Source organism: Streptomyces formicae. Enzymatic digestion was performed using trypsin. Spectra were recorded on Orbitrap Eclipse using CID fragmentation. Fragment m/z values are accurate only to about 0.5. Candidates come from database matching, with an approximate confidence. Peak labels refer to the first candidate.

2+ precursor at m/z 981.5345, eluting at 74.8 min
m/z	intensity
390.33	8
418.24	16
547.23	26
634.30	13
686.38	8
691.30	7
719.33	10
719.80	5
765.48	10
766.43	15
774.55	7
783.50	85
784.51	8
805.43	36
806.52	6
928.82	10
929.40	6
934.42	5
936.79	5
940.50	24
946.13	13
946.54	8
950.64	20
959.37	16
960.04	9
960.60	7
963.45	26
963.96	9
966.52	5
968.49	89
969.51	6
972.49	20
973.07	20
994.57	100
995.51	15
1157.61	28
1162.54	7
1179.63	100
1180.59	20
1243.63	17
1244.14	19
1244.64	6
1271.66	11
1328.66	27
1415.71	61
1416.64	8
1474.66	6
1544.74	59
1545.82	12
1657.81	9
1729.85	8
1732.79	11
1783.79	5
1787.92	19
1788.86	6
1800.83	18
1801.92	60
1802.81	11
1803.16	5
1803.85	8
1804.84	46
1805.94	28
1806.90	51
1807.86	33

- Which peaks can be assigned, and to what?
  y6+ at 686.38 | y7+ at 783.50 | y9+ at 994.57 | y10+ at 1157.61 | y11+ at 1271.66 | y12+ at 1328.66 | y13+ at 1415.71 | y14+ at 1544.74 | b1+ at 418.24 | b2+ at 547.23 | b3+ at 634.30 | b4+ at 691.30 | b5+ at 805.43 | b6+ at 968.49 | b8+ at 1179.63 | b11+ at 1474.66 | b14+ at 1787.92 | y7-H2O+ at 765.48 | y7-NH3+ at 766.43 | b8-NH3+ at 1162.54 | b13-NH3+ at 1657.81 | a1+ at 390.33 | a6+ at 940.50 | p-H2O++ at 972.49 | y7+ isotope at 784.51 | b5+ isotope at 806.52 | b6+ isotope at 969.51 | y9+ isotope at 995.51 | b8+ isotope at 1180.59 | y13+ isotope at 1416.64 | y14+ isotope at 1545.82 | b14+ isotope at 1788.86

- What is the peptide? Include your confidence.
  [+304.2071]-LESGNYPNPPTSLLR
Match probability: 99%